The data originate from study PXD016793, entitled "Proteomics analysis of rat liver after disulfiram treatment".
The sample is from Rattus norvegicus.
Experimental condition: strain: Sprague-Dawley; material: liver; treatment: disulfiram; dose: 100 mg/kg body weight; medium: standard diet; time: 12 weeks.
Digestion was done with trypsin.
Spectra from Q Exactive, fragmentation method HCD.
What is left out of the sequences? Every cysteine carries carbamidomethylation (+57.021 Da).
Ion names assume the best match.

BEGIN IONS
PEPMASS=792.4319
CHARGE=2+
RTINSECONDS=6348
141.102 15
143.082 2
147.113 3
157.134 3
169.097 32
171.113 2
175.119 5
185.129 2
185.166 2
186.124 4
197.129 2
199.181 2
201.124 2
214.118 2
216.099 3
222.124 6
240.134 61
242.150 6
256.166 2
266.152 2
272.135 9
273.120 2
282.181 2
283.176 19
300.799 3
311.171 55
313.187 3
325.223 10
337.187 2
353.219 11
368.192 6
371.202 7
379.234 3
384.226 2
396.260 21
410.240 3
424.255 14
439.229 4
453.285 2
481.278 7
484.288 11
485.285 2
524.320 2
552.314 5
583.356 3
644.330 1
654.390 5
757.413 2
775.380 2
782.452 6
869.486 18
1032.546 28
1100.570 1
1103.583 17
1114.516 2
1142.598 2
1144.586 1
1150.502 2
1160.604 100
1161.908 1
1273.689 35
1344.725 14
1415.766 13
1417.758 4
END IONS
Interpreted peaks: {"y1+ +R": 175.12, "y2+ +D[Dehydrated]": 272.14, "y3+ +V": 371.20, "y4+ +L": 484.29, "y5+ +V": 583.36, "y6+ +A": 654.39, "y7+ +Q": 782.45, "y8+ +S": 869.49, "y9+ +Y": 1032.55, "y10+ +A": 1103.58, "y11+ +G": 1160.60, "y12+ +I": 1273.69, "y13+ +A": 1344.73, "y14+ +A": 1415.77, "b2+ +AP": 169.10, "b3+ +A": 240.13, "b4+ +A": 311.17, "b5+ +I": 424.26, "b6+ +G": 481.28, "b7+ +A": 552.31, "b12+": 1100.57, "y11-H2O+": 1142.60, "b3-H2O+": 222.12, "a2+": 141.10, "a4+": 283.18, "a5+": 396.26, "a6+": 453.29, "a7+": 524.32, "internal AA": 143.08, "internal AI-CO": 157.13, "internal IG": 171.11, "internal AI": 185.13, "internal SQ": 216.10, "internal AIG": 242.15, "internal AAI": 256.17, "internal AAIG": 313.19, "internal PAAI": 353.22, "internal PAAIG": 410.24}
Match: APAAIGAYSQAVLVD[Dehydrated]R
How sure: strong
Theoretical neutral mass: 1582.8467 Da | Precursor error: +1.6 ppm | Share of listed intensity explained: 89% | Backbone bonds with an ion: 14 of 15 | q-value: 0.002 | Precursor neutral mass: 1582.849 Da | Order not shown by the fragments: A1-P2